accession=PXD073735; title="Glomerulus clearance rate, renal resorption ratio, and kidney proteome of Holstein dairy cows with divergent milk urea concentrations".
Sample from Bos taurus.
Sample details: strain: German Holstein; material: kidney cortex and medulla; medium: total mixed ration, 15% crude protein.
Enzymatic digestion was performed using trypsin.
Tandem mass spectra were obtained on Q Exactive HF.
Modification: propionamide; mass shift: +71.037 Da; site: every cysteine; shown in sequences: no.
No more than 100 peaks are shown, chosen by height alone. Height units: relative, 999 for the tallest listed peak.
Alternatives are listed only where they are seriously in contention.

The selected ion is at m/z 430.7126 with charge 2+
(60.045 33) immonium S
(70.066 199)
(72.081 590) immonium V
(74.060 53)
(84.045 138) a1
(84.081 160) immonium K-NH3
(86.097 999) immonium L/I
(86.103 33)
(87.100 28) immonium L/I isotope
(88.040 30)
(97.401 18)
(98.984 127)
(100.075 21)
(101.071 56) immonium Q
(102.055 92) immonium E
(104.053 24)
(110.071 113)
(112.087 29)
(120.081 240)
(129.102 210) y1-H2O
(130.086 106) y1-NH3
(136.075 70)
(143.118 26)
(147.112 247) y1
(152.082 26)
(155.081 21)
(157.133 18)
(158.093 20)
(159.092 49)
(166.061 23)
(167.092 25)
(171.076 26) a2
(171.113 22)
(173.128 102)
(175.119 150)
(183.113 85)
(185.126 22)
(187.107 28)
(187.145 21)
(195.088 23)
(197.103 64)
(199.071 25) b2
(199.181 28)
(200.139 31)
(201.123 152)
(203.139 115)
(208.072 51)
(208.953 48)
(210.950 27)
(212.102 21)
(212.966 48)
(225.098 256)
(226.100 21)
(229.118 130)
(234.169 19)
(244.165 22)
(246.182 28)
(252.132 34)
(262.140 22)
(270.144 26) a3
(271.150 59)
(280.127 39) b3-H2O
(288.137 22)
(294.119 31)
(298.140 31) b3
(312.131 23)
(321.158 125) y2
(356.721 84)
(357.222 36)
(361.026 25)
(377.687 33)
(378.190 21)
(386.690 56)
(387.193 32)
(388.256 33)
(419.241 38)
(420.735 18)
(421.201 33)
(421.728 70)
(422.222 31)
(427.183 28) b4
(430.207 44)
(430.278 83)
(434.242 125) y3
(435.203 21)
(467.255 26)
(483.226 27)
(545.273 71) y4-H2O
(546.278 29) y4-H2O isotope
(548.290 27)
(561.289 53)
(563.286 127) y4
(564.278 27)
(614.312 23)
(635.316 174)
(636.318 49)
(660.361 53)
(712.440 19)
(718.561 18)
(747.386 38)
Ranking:
#1 (pyro)-QSVELCK | 99%
Mods: cyclisation to pyroglutamate on the N-terminus; Molecular formula: C36H61N9O13S; Calculated monoisotopic mass: 859.4110 Da; Precursor mass error: -0.4 ppm; Share of listed intensity explained: 45%; Bonds covered: 5 of 6; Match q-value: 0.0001; Protein match: Clathrin heavy chain 1 (CLTC, P49951)